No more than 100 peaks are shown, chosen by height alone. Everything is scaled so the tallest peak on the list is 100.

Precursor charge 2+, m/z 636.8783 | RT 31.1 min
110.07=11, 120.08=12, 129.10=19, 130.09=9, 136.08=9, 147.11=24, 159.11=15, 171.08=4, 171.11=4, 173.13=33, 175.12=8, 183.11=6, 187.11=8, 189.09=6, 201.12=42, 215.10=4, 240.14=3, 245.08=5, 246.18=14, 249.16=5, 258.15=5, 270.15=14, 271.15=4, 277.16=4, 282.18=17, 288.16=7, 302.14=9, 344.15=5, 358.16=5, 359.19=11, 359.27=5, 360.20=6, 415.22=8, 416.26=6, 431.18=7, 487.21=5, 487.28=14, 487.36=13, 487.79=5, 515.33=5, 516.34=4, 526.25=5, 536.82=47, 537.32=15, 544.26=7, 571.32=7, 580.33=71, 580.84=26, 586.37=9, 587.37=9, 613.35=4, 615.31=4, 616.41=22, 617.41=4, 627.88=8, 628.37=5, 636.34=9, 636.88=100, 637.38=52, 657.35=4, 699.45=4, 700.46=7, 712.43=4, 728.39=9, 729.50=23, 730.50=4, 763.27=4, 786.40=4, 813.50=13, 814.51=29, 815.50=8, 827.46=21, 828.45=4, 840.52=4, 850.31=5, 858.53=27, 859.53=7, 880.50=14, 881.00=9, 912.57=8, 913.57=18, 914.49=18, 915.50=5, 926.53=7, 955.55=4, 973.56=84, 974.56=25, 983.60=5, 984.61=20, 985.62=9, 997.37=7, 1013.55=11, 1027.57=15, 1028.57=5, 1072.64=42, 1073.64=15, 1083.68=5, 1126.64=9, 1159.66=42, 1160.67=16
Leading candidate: ISVDEIEKIVK
ID confidence: 0.99
Not ruled out: nothing close
Modifications: none | Elemental formula: C57H101N13O19 | Matched intensity: 71% | Organism: Methanococcus maripaludis
Explained peaks:
m/z 147.11: y1 +K
m/z 246.18: y2 +V
m/z 359.27: y3 +I
m/z 487.36: y4 +K
m/z 616.41: y5 +E
m/z 858.53: y7 +EI
m/z 973.56: y8 +D
m/z 487.28: y8++
m/z 1072.64: y9 +V
m/z 536.82: y9++
m/z 1159.66: y10 +S
m/z 580.33: y10++
m/z 201.12: b2 +IS
m/z 415.22: b4 +VD
m/z 544.26: b5 +E
m/z 657.35: b6 +I
m/z 786.40: b7 +E
m/z 914.49: b8 +K
m/z 1027.57: b9 +I
m/z 1126.64: b10 +V
m/z 129.10: y1-H2O
m/z 130.09: y1-NH3
m/z 840.52: y7-H2O
m/z 955.55: y8-H2O
m/z 571.32: y10-H2O++
m/z 183.11: b2-H2O
m/z 282.18: b3-H2O
m/z 526.25: b5-H2O
m/z 173.13: a2
m/z 627.88: prec-H2O++
m/z 636.88: prec++
m/z 159.11: internal-SV-CO
m/z 187.11: internal-SV
m/z 215.10: internal-VD
m/z 240.14: internal-EK-H2O
m/z 245.08: internal-DE
m/z 258.15: internal-EK
m/z 302.14: internal-SVD
m/z 344.15: internal-VDE
m/z 358.16: internal-DEI
m/z 431.18: internal-SVDE
m/z 487.21: internal-DEIE
m/z 487.79: y8++ 13C
m/z 537.32: y9++ 13C
m/z 580.84: y10++ 13C
m/z 617.41: y5 13C
m/z 628.37: prec-H2O++ 13C
m/z 637.38: prec++ 13C
m/z 859.53: y7 13C
m/z 915.50: b8 13C
m/z 974.56: y8 13C
m/z 1028.57: b9 13C
m/z 1073.64: y9 13C
m/z 1160.67: y10 13C
Likely interfering peptide: STVAVNLAVGLAR (2+), giving y1 175.12, b2 189.09, b3 288.16, b4 359.19, y4 416.26, y5 515.33, y6 586.37, y7 699.45, y9 912.57, y10 983.60

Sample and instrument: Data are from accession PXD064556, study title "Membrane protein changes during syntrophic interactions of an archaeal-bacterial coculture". Species in the dataset: Nitratidesulfovibrio vulgaris str. Hildenborough and Methanococcus maripaludis S2. Experimental condition: material: whole cells; medium: CCMA medium, anaerobic, 37 °C; time: stationary phase. The digesting enzyme was trypsin. Instrument: Orbitrap Exploris 480 (fragmentation by HCD).